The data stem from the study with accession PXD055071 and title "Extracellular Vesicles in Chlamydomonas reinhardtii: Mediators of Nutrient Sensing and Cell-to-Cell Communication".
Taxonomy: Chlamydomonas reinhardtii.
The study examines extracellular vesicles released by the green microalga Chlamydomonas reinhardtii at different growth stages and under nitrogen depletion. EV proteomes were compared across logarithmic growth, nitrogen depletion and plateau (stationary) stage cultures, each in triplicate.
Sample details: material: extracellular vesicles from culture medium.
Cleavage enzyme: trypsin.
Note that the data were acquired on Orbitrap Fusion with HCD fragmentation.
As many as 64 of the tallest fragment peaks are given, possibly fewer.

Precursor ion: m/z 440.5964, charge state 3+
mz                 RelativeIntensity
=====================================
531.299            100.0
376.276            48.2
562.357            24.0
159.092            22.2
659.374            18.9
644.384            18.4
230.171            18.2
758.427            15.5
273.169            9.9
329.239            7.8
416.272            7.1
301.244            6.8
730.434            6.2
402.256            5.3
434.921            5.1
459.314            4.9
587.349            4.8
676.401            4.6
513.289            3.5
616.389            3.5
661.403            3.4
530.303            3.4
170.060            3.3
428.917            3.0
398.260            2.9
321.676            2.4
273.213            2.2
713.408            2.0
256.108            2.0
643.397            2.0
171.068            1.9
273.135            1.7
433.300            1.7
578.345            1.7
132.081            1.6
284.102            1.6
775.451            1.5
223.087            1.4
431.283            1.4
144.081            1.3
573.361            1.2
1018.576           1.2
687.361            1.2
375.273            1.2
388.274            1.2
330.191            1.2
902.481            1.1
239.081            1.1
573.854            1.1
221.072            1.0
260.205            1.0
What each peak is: y1+ +K[+229.1629] at 376.276, y2+ +W at 562.357, y3+ +N at 676.401, b1+ +[+229.1629]-V at 329.239, b2+ +S at 416.272, b3+ +D at 531.299, b4+ +L at 644.384, b5+ +N at 758.427, y2-NH3++ at 273.169, y3-NH3+ at 659.374, y3-NH3++ at 330.191, b2-H2O+ at 398.260, b3-H2O+ at 513.289, a1+ at 301.244, a2+ at 388.274, a4+ at 616.389, a5+ at 730.434, parent-NH3+++ at 434.921, imm. W at 159.092, tag ion at 230.171
Proposed sequence: [+229.1629]-VSDLNWK[+229.1629]
Certainty: confident
Modified residues: a TMT 6/10/11-plex tag on the N-terminus and a TMT 6/10/11-plex tag on K7 | Formula: C55[13C]8H100N12[15N]2O16 | Share of listed intensity explained: 83% | Cleavages seen: 6 of 6 | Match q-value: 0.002 | Residues whose order the peaks leave open: none